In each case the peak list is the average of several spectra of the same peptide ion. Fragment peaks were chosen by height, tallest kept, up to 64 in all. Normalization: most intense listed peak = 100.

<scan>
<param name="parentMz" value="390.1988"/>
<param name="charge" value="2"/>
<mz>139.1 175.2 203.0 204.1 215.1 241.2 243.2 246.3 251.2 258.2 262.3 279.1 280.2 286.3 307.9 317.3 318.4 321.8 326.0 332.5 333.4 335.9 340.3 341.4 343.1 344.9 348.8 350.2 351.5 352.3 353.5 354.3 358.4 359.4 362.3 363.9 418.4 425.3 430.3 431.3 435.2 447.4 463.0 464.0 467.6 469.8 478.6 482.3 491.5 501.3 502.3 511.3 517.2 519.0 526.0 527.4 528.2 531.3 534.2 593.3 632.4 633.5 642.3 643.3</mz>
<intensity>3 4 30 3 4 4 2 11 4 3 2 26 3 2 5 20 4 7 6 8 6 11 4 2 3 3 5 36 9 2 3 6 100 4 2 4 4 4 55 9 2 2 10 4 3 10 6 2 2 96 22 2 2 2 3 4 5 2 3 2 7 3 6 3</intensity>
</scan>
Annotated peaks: 175.2 = y1 | 246.3 = y2 | 317.3 = y3 | 430.3 = y4 | 501.3 = y5 | 632.4 = y6 | 279.1 = b2 | 350.2 = b3 | 534.2 = b5 | 431.3 = y4 M+1 | 502.3 = y5 M+1 | 633.5 = y6 M+1
Sequences that fit:
* M[Oxidation]MALAAR - probable
Mods: oxidation on M1
Formula: C31H58N10O9S2
Theoretical neutral mass: 778.3830 Da
Cleavages seen: 6 of 6

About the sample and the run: The material is from Escherichia coli. The experiment used CID for fragmentation. Fragment tolerance: 0.5 m/z.